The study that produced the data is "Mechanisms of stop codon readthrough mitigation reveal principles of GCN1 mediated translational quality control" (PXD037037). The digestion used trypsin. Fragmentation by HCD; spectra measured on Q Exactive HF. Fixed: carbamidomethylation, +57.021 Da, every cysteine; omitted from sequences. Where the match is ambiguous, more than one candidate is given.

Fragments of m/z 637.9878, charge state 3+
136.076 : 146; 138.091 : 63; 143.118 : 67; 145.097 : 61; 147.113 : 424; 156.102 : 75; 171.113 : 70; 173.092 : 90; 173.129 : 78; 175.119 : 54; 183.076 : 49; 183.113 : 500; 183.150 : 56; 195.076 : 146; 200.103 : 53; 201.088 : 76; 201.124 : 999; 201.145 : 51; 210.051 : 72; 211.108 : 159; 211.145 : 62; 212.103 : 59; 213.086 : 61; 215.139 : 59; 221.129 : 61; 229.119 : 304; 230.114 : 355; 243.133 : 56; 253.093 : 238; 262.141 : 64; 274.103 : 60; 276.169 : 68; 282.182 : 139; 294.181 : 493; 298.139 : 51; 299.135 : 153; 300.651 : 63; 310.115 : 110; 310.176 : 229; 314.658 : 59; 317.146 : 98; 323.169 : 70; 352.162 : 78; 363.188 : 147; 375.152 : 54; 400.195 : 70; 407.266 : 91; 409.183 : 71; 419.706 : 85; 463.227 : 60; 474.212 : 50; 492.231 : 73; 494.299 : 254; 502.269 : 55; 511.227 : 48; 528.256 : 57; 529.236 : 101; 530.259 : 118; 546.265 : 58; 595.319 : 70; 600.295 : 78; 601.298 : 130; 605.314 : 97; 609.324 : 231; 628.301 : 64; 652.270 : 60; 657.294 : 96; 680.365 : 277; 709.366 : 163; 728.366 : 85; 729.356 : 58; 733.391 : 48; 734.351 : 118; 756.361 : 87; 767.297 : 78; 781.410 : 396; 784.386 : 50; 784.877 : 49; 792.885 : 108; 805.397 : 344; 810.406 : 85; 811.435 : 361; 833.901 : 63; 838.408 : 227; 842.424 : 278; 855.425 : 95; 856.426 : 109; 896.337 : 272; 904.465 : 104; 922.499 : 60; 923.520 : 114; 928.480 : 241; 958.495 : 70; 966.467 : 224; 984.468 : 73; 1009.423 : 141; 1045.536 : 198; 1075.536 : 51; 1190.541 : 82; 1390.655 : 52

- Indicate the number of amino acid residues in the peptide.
  Residues: 16.

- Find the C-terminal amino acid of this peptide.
  Residue: lysine (K).

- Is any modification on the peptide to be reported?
  None to report.

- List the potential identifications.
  {"EVVERNEQFTADSLFK": 0.99}

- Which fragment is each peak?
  {"int TA-CO": 145.097, "y1": 147.113, "int TA": 173.092, "a2": 201.124, "b2-H2O": 211.108, "b2": 229.119, "int ADS": 274.103, "y2-H2O": 276.169, "y2": 294.181, "b3-H2O": 310.176, "int TADS": 375.152, "int ERN": 400.195, "y3": 407.266, "b7-H2O^2+": 419.706, "y4": 494.299, "int RNEQ": 528.256, "int ERNE": 529.236, "b5-H2O": 595.319, "y5": 609.324, "y6": 680.365, "b6-H2O": 709.366, "y12^2+": 728.366, "y7": 781.410, "y13^2+": 792.885, "y14-NH3^2+": 833.901, "b7-H2O": 838.408, "y14^2+": 842.424, "b7": 856.426, "y8": 928.480, "b8-H2O": 966.467, "b8": 984.468}